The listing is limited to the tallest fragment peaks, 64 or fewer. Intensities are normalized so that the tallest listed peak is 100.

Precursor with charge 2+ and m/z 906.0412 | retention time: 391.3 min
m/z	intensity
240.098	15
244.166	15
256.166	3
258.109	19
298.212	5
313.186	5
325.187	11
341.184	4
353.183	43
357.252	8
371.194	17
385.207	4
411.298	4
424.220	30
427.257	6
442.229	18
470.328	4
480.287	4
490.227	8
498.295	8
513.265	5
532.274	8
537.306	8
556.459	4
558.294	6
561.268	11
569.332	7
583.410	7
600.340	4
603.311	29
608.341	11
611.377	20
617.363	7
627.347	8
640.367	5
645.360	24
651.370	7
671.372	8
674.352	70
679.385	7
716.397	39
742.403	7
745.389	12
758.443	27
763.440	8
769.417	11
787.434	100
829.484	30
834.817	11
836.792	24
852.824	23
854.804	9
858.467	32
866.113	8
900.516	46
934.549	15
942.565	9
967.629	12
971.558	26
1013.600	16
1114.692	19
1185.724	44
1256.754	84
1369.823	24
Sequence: EQLAIAAFAEALLIIPK, very strong, 99%
Mods: none; Calculated mass: 1810.0604 Da; Protein match: T-complex protein 1 subunit alpha (BN1205_025520, B9PHJ9)
Peak identities: {"y2": 244.17, "y3": 357.25, "y4": 470.33, "y5": 583.41, "y9": 967.63, "y10": 1114.69, "y11": 1185.72, "y12": 1256.75, "y13": 1369.82, "b2": 258.11, "b3": 371.19, "b4": 442.23, "b2-18": 240.10, "b3-18": 353.18, "b4-18": 424.22, "b5-18": 537.31, "b6-18": 608.34, "b7-18": 679.39, "internal AIA": 256.17, "internal LAI": 298.21, "internal QLA": 313.19, "internal AEAL": 385.21, "internal ALLI": 411.30, "internal EALL": 427.26}

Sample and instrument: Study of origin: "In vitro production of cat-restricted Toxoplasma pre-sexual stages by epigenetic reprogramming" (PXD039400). Species in the dataset: Homo sapiens and Toxoplasma gondii RH. Experimental condition: strain: RH AP2XII-1 mAID / AP2XI-2 mAID; material: infected human foreskin fibroblast cells; genotype: AP2XII-1 and AP2XI-2 conditional double knockdown (auxin-inducible degron); treatment: indole-3-acetic acid (AP2 depletion); time: 48 h; medium: DMEM with 10% fetal bovine serum. Protease used: trypsin. Mass spectrometer: Q Exactive HF.